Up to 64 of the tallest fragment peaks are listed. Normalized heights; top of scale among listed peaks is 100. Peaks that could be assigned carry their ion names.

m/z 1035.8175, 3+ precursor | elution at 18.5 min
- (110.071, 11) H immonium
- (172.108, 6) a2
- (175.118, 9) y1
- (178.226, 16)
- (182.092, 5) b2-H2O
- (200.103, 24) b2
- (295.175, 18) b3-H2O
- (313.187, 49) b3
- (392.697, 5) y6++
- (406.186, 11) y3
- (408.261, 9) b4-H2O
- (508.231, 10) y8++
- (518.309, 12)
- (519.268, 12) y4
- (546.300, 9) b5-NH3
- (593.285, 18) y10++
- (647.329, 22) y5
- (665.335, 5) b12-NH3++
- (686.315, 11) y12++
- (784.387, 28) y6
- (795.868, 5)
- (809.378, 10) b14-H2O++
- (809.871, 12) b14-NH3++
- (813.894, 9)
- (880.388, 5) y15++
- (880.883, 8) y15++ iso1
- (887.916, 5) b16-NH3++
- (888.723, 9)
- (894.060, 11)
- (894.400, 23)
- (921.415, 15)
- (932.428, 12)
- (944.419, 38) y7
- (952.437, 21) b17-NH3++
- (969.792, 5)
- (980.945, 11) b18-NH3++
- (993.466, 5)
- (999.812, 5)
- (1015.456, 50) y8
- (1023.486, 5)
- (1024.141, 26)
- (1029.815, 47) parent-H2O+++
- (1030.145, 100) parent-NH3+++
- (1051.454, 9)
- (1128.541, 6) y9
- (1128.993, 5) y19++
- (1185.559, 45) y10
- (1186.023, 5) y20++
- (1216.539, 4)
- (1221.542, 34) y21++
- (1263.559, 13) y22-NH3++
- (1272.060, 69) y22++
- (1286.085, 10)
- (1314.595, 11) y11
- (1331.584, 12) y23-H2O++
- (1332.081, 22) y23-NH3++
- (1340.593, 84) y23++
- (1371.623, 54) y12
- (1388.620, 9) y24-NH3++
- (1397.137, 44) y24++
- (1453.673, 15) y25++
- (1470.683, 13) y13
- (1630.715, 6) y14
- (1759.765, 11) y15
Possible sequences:
  QALLHTANRPEDEC[Carbamidomethyl]VGEGLAC[Carbamidomethyl]HQLC[Carbamidomethyl]AR | near certain
Mods: carbamidomethylation on C14, carbamidomethylation on C21 and carbamidomethylation on C25 | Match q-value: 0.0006 | Protein: Receptor tyrosine-protein kinase erbB-2 (ERBB2, P04626) | Position in protein: 491-517 | Protein's organism: Homo sapiens | Cleavage: one end was not made by the enzyme | Residues whose order the peaks leave open: Q1-A2, R9-D12, C25-A26

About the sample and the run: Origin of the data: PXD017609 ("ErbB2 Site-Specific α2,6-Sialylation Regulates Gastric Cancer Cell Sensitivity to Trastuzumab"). The sample is from Homo sapiens. Conditions of this sample: material: ErbB2 immunoprecipitate, gel band. The digesting enzyme was trypsin. MS instrument: Orbitrap Fusion | fragmentation: HCD.